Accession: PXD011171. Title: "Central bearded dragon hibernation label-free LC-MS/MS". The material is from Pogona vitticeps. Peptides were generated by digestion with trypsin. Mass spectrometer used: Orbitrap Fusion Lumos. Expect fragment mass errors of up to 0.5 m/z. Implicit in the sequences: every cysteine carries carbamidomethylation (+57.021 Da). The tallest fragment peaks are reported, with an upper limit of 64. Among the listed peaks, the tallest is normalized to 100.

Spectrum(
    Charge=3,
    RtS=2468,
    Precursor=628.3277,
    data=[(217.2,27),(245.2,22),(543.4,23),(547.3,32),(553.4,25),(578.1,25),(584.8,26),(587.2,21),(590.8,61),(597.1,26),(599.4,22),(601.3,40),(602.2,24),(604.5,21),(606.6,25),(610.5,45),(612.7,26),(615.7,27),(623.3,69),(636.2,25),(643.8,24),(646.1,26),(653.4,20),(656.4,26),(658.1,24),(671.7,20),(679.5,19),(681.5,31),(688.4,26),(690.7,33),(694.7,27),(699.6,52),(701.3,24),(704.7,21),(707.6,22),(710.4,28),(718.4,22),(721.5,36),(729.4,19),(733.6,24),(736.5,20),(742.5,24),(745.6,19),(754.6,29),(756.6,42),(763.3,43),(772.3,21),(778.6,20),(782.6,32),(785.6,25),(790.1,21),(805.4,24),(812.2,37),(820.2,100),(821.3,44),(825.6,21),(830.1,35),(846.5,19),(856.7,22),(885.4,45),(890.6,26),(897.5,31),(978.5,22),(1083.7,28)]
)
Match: IMLKNEAGEDTAHVNIK (confident)
Mods: none
Formula: C80H135N23O27S
Precursor error: -0.3 ppm
Cleavages seen: 10 of 16
Source protein: Myosin-binding protein C, slow-type isoform X1 (MYBPC1, A0A6J0U5T7)
Residues the ladder does not order: N5-E6, G8-E9, H13-K17
Peak labels: y5 (610.5), y6 (681.5), y7 (782.6), y8 (897.5), y10 (1083.7), y11^2+ (578.1), y13^2+ (699.6), y14^2+ (763.3), y15^2+ (820.2), y15^3+ (547.3), y16^2+ (885.4), y16^3+ (590.8), b2 (245.2), y14-H2O^2+ (754.6), a2 (217.2)